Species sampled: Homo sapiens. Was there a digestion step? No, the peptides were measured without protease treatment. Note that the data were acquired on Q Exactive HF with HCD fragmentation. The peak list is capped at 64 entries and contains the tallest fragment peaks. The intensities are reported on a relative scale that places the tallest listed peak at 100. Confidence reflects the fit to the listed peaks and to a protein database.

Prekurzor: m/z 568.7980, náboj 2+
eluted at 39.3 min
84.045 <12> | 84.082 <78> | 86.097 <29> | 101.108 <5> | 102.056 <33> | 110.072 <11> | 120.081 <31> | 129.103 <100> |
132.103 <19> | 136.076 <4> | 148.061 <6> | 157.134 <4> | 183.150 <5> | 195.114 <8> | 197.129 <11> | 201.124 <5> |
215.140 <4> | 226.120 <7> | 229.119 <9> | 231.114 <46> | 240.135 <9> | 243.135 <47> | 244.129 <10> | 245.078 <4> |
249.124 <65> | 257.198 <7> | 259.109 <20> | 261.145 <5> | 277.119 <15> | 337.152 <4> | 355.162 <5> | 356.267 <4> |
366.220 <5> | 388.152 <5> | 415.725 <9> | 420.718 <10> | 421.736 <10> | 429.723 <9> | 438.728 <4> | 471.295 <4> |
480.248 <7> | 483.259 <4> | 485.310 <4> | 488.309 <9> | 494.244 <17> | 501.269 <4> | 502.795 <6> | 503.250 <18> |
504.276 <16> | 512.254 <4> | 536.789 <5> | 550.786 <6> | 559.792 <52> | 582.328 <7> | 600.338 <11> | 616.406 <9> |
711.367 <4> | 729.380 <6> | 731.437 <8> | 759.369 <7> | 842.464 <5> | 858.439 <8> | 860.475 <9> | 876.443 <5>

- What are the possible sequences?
  EFEDKKVEL (99%)

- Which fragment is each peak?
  [(84.045, "immonium E-H2O"), (84.082, "immonium K-NH3"), (86.097, "immonium L/I"), (101.108, "immonium K"), (102.056, "a1+"), (120.081, "immonium F"), (132.103, "y1+"), (201.124, "internal VE-CO"), (229.119, "internal VE"), (243.135, "y2-H2O+"), (244.129, "internal DK"), (245.078, "internal ED"), (249.124, "a2+"), (257.198, "internal KK"), (259.109, "b2-H2O+"), (261.145, "y2+"), (277.119, "b2+"), (356.267, "internal KKV"), (366.220, "y6++"), (388.152, "b3-H2O+"), (421.736, "y7-H2O++"), (429.723, "b7-H2O++"), (438.728, "b7++"), (471.295, "internal DKKV"), (485.310, "internal KKVE"), (488.309, "y4+"), (494.244, "b8-H2O++"), (501.269, "internal EDKK"), (503.250, "b8++"), (504.276, "y8++"), (559.792, "prec-H2O++"), (616.406, "y5+"), (731.437, "y6+"), (759.369, "b6-H2O+"), (842.464, "y7-H2O+"), (858.439, "b7-H2O+"), (860.475, "y7+"), (876.443, "b7+")]

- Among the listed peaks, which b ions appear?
  b2, b7 and b8.

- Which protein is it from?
  Sin3 histone deacetylase corepressor complex component SDS3 (SUDS3, Q9H7L9), residues 138 to 146.

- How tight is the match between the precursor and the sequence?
  The m/z should be 568.7953 in theory, so the error is +4.7 ppm.